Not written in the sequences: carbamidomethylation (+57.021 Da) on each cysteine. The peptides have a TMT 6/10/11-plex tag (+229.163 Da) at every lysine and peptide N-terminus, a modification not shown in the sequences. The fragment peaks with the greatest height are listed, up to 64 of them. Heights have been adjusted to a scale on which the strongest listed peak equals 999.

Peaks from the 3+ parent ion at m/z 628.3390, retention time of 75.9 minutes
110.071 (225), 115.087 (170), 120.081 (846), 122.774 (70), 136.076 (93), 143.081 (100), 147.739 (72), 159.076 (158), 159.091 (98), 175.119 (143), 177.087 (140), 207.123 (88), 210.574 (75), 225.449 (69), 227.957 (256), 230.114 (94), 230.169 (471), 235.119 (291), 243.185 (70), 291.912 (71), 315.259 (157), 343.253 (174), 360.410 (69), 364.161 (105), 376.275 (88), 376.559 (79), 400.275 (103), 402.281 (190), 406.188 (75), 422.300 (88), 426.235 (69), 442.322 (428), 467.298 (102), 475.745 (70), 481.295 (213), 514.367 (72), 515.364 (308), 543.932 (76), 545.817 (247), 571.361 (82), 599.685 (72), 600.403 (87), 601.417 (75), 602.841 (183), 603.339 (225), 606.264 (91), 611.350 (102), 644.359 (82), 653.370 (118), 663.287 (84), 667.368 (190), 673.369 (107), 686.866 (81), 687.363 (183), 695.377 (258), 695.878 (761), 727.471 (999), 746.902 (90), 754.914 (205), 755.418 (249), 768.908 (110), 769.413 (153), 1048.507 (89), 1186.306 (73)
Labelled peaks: 177.087 is y2 +AS, 343.253 is b1 +L, 442.322 is b2 +V, 727.471 is b4 +WV, 481.295 is b6(2+) +PH, 545.817 is b7(2+) +E, 602.841 is b8(2+) +N, 695.377 is b10(2+) +QG, 768.908 is b11(2+) +F, 159.076 is y2-H2O, 230.114 is y3-H2O, 686.866 is b10-NH3(2+), 315.259 is a1, 600.403 is a3, 115.087 is internal AA-CO, 143.081 is internal AA, 207.123 is internal PH-CO, 235.119 is internal PH, 364.161 is internal PHE, 606.264 is internal PHENQ, 663.287 is internal PHENQG, 110.071 is Imm-H, 120.081 is Imm-F, 159.091 is Imm-W, 230.169 is whole tag, 603.339 is b8(2+) M+1, 769.413 is b11(2+) M+1
Candidates: {"LVWVPHENQGFVAAS": "very strong, 99%"}
Elemental formula: C85[13C]4H132N21[15N]O23
Calculated mass: 1881.9940 Da
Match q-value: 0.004

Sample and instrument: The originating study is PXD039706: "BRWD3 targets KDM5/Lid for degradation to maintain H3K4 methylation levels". Derived from Drosophila melanogaster. Experimental condition: material: embryos; time: 18-24 h after egg laying; extract: anti-HA immunoprecipitation; mixed conditions: BRWD3-HA IP and Oregon-R control IP, 3 replicates each. Protein cleavage by trypsin. Instrument: Orbitrap Fusion, HCD.